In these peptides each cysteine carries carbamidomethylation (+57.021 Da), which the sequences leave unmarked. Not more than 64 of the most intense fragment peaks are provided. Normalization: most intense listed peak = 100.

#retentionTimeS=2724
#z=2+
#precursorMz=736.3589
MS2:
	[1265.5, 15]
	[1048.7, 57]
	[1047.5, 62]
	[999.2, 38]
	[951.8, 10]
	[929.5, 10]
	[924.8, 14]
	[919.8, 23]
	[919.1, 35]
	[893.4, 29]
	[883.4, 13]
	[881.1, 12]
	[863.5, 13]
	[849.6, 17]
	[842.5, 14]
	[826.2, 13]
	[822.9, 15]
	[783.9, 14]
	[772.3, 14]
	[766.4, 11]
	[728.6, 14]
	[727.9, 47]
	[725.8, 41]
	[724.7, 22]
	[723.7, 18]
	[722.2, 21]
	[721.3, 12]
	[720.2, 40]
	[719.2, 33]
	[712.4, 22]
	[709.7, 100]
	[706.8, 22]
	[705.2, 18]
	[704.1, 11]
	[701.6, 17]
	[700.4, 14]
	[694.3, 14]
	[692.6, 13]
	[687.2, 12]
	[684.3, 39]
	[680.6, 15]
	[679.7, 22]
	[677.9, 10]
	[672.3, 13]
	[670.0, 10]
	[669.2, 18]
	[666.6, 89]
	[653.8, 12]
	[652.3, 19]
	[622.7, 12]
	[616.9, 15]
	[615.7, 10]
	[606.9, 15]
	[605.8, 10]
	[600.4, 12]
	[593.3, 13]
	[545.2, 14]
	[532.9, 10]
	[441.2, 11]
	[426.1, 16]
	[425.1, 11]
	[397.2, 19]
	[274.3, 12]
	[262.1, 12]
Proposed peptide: GGM(ox)YPETSM(ox)IVVR
Match confidence: 0.90
Not ruled out: none found
Mods: oxidation on M3 and oxidation on M9
Chemical formula: C62H102N16O21S2
Calculated monoisotopic mass: 1470.6847 Da
Explained intensity: 13%
Order taken from the database: G1-M3, P5-T7, S8-V11, V12-R13
Marked peaks: y2 274.3, y6 720.2, y9 1047.5, y10(2+) 605.8, b3 262.1, b4 425.1, a4 397.2, y6 isotope 721.3

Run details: Cells washed in phosphate buffer, sonicated, proteins precipitated with 2D Clean-Up kit, resuspended in urea buffer; label-free LC-MS/MS on Orbitrap Fusion. The sample: organism: Azotobacter chroococcum; strain: NCIMB 8003; material: cells. The digesting enzyme was trypsin. Fragmentation: CID; instrument: Orbitrap Fusion. Fragment m/z values are accurate only to about 0.5.